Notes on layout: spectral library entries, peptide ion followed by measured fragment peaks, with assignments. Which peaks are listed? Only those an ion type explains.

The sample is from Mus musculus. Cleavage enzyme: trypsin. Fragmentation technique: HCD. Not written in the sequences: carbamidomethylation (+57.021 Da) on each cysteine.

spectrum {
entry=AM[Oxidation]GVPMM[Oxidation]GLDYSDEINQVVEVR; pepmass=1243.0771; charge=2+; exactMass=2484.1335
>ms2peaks
> mz:175.118 ab:35 y1
> mz:201.105 ab:14 internal-PM-CO
> mz:205.063 ab:6 internal-M[Oxidation]G
> mz:212.102 ab:6 b3-CH4SO
> mz:219.079 ab:69 b2
> mz:229.100 ab:18 internal-PM
> mz:274.186 ab:36 y2
> mz:276.100 ab:80 b3
> mz:304.132 ab:8 internal-M[Oxidation]GV
> mz:311.171 ab:5 b4-CH4SO
> mz:318.147 ab:5 internal-M[Oxidation]GL
> mz:347.174 ab:90 a4
> mz:375.168 ab:32 b4
> mz:376.134 ab:41 internal-PMM[Oxidation]
> mz:403.229 ab:42 y3
> mz:433.157 ab:8 internal-PMM[Oxidation]G
> mz:433.177 ab:4 internal-M[Oxidation]GLD
> mz:502.297 ab:45 y4
> mz:539.262 ab:5 b6-CH4SO
> mz:546.240 ab:20 internal-PMM[Oxidation]GL
> mz:601.365 ab:23 y5
> mz:603.262 ab:6 b6
> mz:661.266 ab:40 internal-PMM[Oxidation]GLD
> mz:686.299 ab:6 b7-CH4SO
> mz:729.423 ab:18 y6
> mz:750.296 ab:4 b7
> mz:843.466 ab:50 y7
> mz:920.399 ab:4 b9
> mz:956.548 ab:21 y8
> mz:1023.990 ab:42 y18-CH4SO 2+
> mz:1035.423 ab:4 b10
> mz:1046.984 ab:7 y18-H2O 2+
> mz:1055.988 ab:65 y18 2+
> mz:1056.490 ab:100 y18 2+ M+1
> mz:1085.593 ab:28 y9
> mz:1198.493 ab:3 b11
> mz:1200.618 ab:29 y10
> mz:1287.650 ab:64 y11
> mz:1450.713 ab:58 y12
> mz:1548.713 ab:5 y13-NH3
> mz:1565.740 ab:51 y13
> mz:1678.821 ab:14 y14
> mz:1735.844 ab:49 y15
> mz:1818.878 ab:10 y16-CH4SO
> mz:1882.881 ab:11 y16
> mz:2046.975 ab:31 y18-CH4SO
> mz:2093.952 ab:4 y18-NH3
> mz:2110.976 ab:30 y18
}
Conf.: 0.99

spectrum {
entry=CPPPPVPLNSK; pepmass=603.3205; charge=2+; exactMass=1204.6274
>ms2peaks
> mz:129.102 ab:7 y1-H2O
> mz:130.086 ab:2 y1-NH3
> mz:133.043 ab:47 a1
> mz:147.113 ab:6 y1
> mz:167.118 ab:6 internal-PP-CO
> mz:169.133 ab:6 internal-PV-CO
> mz:183.149 ab:1 internal-PL-CO
> mz:195.113 ab:10 internal-PP
> mz:197.128 ab:4 internal-PV
> mz:211.144 ab:2 internal-PL
> mz:216.134 ab:2 y2-H2O
> mz:230.096 ab:42 a2
> mz:234.145 ab:8 y2
> mz:240.080 ab:8 b2-H2O
> mz:258.091 ab:14 b2
> mz:294.181 ab:4 internal-PPV
> mz:325.187 ab:5 internal-PLN
> mz:330.177 ab:1 y3-H2O
> mz:331.161 ab:2 y3-NH3
> mz:337.133 ab:2 b3-H2O
> mz:348.188 ab:7 y3
> mz:355.143 ab:31 b3
> mz:377.727 ab:7 y7 2+
> mz:391.234 ab:15 internal-PPPV
> mz:412.219 ab:2 internal-PLNS
> mz:417.248 ab:1 y8-H2O 2+
> mz:417.741 ab:1 y8-NH3 2+
> mz:424.201 ab:1 a4
> mz:426.253 ab:74 y8 2+
> mz:452.197 ab:2 b4
> mz:461.272 ab:1 y4
> mz:466.267 ab:1 y9-NH3 2+
> mz:474.779 ab:48 y9 2+
> mz:488.286 ab:2 internal-PPPPV
> mz:504.318 ab:2 internal-PPVPL
> mz:521.308 ab:1 internal-PVPLN
> mz:523.307 ab:17 y10 2+
> mz:540.315 ab:4 y5-H2O
> mz:541.295 ab:5 y5-NH3
> mz:558.324 ab:65 y5
> mz:594.314 ab:3 precursor-H2O 2+
> mz:594.809 ab:4 precursor-NH3 2+
> mz:601.370 ab:3 internal-PPPVPL
> mz:618.361 ab:2 internal-PPVPLN
> mz:630.305 ab:1 b6-H2O
> mz:648.316 ab:4 b6
> mz:657.394 ab:4 y6
> mz:736.436 ab:2 y7-H2O
> mz:737.421 ab:2 y7-NH3
> mz:754.446 ab:47 y7
> mz:833.488 ab:3 y8-H2O
> mz:834.477 ab:2 y8-NH3
> mz:851.498 ab:79 y8
> mz:930.541 ab:3 y9-H2O
> mz:931.524 ab:4 y9-NH3
> mz:948.551 ab:100 y9
> mz:1045.607 ab:2 y10
}
Conf.: 0.99

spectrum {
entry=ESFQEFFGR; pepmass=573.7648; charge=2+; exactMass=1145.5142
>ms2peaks
> mz:101.071 ab:10 Q immonium
> mz:102.055 ab:9 a1
> mz:112.086 ab:1 R-NH3 immonium
> mz:120.080 ab:100 F immonium
> mz:158.092 ab:3 y1-NH3
> mz:175.118 ab:9 y1
> mz:189.086 ab:7 a2
> mz:199.070 ab:10 b2-H2O
> mz:207.112 ab:9 internal-SF-CO
> mz:215.113 ab:3 y2-NH3
> mz:217.081 ab:7 b2
> mz:230.113 ab:1 internal-QE-CO
> mz:232.139 ab:15 y2
> mz:235.107 ab:3 internal-SF
> mz:240.097 ab:1 internal-QE-H2O
> mz:258.108 ab:4 internal-QE
> mz:259.107 ab:2 internal-EF-H2O
> mz:276.133 ab:12 internal-FQ
> mz:277.117 ab:2 internal-EF
> mz:345.155 ab:1 internal-SFQ-H2O
> mz:346.138 ab:5 b3-H2O
> mz:362.181 ab:4 y3-NH3
> mz:363.165 ab:5 internal-SFQ
> mz:379.208 ab:20 y3
> mz:383.187 ab:8 y6-H2O 2+
> mz:405.175 ab:3 internal-FQE
> mz:457.212 ab:2 y7-NH3 2+
> mz:474.197 ab:3 b4-H2O
> mz:526.275 ab:36 y4
> mz:603.239 ab:2 b5-H2O
> mz:637.307 ab:6 y5-H2O
> mz:655.317 ab:52 y5
> mz:765.365 ab:3 y6-H2O
> mz:766.349 ab:28 y6-NH3
> mz:783.376 ab:31 y6
> mz:930.444 ab:15 y7
> mz:1017.474 ab:4 y8
}
Conf.: 0.99

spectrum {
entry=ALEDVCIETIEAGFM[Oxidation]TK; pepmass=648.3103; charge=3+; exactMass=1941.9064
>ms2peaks
> mz:102.055 ab:57 E immonium
> mz:120.081 ab:53 F immonium
> mz:129.102 ab:37 y1-H2O
> mz:130.087 ab:11 y1-NH3
> mz:133.043 ab:20 C(cam) immonium
> mz:147.113 ab:35 y1
> mz:157.134 ab:100 a2
> mz:185.129 ab:55 b2
> mz:248.161 ab:15 y2
> mz:258.110 ab:6 internal-EAG
> mz:276.134 ab:6 internal-AGF
> mz:296.162 ab:6 b3-H2O
> mz:326.172 ab:6 internal-IET-H2O
> mz:331.198 ab:12 y3-CH4SO
> mz:344.146 ab:8 internal-EDV
> mz:344.183 ab:7 internal-IET
> mz:375.134 ab:14 internal-DVC
> mz:395.197 ab:28 y3
> mz:403.166 ab:14 internal-CIE
> mz:429.198 ab:22 b4
> mz:478.268 ab:10 y4-CH4SO
> mz:500.273 ab:14 a5
> mz:504.177 ab:9 internal-EDVC
> mz:504.215 ab:8 internal-CIET
> mz:528.267 ab:17 b5
> mz:535.288 ab:34 y5-CH4SO
> mz:581.278 ab:6 y5-H2O
> mz:599.287 ab:61 y5
> mz:606.326 ab:27 y6-CH4SO
> mz:670.324 ab:73 y6
> mz:688.298 ab:25 b6
> mz:735.367 ab:43 y7-CH4SO
> mz:781.357 ab:18 y7-H2O
> mz:799.366 ab:57 y7
> mz:801.382 ab:6 b7
> mz:848.455 ab:10 y8-CH4SO
> mz:912.452 ab:18 y8
> mz:949.504 ab:10 y9-CH4SO
> mz:1013.490 ab:19 y9
> mz:1031.475 ab:9 b9
> mz:1078.546 ab:8 y10-CH4SO
> mz:1124.527 ab:7 y10-H2O
> mz:1142.541 ab:11 y10
}
Conf.: 0.99